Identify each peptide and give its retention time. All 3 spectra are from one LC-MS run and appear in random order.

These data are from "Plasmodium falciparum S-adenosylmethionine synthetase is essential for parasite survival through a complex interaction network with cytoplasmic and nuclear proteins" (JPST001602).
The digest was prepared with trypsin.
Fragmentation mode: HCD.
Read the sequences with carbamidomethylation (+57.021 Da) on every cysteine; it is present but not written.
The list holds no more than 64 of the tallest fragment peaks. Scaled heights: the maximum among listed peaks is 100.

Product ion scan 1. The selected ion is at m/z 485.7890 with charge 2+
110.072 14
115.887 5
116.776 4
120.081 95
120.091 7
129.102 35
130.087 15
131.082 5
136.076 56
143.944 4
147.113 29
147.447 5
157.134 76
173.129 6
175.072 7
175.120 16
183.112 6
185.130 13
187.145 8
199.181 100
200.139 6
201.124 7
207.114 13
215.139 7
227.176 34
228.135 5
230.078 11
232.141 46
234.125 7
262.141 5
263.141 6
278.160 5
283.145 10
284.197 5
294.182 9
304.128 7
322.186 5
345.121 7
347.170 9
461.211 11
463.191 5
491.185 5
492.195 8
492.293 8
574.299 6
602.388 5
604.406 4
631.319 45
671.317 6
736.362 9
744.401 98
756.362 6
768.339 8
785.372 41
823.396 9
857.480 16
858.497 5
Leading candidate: IIIGLNDGR
Confidence in the match: 99%
Alternatives: nothing close
Assignments:
175.120	y1
199.181	a2
227.176	b2
232.141	y2
284.197	internal IIG
347.170	y3
461.211	y4
574.299	y5
631.319	y6
744.401	y7
857.480	y8
Eluted at 27.6 min

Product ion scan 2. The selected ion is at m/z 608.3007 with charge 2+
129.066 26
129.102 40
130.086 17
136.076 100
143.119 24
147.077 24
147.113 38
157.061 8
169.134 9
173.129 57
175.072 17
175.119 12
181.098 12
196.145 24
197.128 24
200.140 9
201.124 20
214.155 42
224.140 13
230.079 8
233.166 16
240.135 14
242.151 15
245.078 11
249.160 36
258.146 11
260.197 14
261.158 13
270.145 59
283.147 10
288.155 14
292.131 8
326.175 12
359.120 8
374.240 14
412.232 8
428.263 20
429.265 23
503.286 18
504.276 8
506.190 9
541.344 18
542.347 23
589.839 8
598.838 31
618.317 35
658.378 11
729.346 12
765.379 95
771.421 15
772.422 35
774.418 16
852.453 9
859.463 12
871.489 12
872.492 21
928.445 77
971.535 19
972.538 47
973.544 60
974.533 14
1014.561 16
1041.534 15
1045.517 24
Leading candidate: SSLYFDENLK
Confidence in the match: 99%
Alternatives: nothing close
Assignments:
129.102	y1-18
130.086	y1-17
136.076	imm(Y)
147.077	a2
147.113	y1
157.061	b2-18
175.072	b2
260.197	y2
270.145	b3-18
288.155	b3
359.120	internal DEN
374.240	y3
503.286	y4
506.190	internal FDEN
618.317	y5
765.379	y6
928.445	y7
1041.534	y8
Eluted at 27.8 min

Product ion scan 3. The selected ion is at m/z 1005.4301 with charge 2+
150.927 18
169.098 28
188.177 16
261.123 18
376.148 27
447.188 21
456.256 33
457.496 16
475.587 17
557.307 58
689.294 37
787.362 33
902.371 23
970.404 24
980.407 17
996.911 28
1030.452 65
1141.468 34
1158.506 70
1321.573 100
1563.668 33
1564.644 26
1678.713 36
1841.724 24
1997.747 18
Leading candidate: APYDNQYQQDDDTPSPR
Confidence in the match: 99%
Alternatives: nothing close
Assignments:
169.098	b2
261.123	internal PY
447.188	b4
456.256	y4
557.307	y5
689.294	b6
787.362	y7
902.371	y8
980.407	b8
996.911	prec-17^2+
1030.452	y9
1141.468	y10-17
1158.506	y10
1321.573	y11
1563.668	y13
1678.713	y14
1841.724	y15
Eluted at 18.5 min